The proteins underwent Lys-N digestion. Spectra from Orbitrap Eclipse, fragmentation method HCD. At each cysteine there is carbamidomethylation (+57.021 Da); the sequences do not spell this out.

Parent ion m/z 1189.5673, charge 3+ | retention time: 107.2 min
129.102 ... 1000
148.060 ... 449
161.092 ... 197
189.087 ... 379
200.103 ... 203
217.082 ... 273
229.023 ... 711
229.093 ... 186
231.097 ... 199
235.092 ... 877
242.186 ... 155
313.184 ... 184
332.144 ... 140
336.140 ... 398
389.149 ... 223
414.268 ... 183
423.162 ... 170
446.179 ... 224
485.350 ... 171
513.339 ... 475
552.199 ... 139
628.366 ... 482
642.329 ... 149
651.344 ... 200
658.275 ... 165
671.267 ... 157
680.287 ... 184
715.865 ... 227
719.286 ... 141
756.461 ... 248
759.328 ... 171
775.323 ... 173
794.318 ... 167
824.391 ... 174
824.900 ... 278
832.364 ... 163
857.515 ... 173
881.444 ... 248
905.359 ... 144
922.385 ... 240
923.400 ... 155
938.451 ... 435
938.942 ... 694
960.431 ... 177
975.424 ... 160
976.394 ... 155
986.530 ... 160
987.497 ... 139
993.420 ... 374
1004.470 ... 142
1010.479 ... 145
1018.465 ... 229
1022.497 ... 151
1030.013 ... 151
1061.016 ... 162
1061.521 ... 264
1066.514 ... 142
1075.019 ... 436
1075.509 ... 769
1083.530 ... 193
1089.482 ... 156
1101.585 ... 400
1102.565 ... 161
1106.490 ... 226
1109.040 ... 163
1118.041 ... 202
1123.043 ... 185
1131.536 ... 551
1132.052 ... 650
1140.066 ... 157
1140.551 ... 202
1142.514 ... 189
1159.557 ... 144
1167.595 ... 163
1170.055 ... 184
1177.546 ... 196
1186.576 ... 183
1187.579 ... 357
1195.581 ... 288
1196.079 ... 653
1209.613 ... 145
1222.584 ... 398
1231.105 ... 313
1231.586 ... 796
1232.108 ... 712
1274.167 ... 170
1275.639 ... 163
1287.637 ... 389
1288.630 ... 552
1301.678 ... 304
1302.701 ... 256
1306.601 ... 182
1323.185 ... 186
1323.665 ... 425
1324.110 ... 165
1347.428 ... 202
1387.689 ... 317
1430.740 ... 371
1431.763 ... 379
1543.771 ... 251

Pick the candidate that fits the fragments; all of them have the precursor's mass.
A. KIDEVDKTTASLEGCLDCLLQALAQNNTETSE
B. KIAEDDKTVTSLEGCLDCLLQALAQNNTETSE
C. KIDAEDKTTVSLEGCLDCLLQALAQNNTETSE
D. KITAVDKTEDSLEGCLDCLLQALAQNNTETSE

D, that is, KITAVDKTEDSLEGCLDCLLQALAQNNTETSE. b and y ion matches: 24 for A, 24 for B, 24 for C and 29 for D.

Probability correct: 99%
Peak annotations: 235.09 y2; 1196.08 b21²⁺ isotope; 1131.54 b20²⁺; 628.37 b6; 513.34 b5; 148.06 y1; 1075.02 b19²⁺; 938.45 b17²⁺; 1101.59 b10; 1222.58 b22-NH3²⁺; 336.14 y3; 1287.64 b23²⁺; 993.42 y9; 1430.74 b13; 1231.11 b22²⁺; 1301.68 b12; 1195.58 b21²⁺; 824.90 b15²⁺ isotope; 217.08 y2-H2O; 756.46 b7; 922.39 y8; 1018.47 b18²⁺; 715.87 b13²⁺; 1106.49 y10; 389.15 int CLD; 651.34 b12²⁺; 1177.55 y11; 1323.19 b24²⁺; 1123.04 b20-NH3²⁺; 313.18 int LQA; 680.29 y6; 414.27 b4; 1186.58 b21-H2O²⁺; 824.39 b15²⁺; 857.52 b8; 794.32 y7; 1089.48 y10-NH3; 242.19 b2; 976.39 y9-NH3; 905.36 y8-NH3; 1066.51 b19-NH3²⁺; 332.14 int TET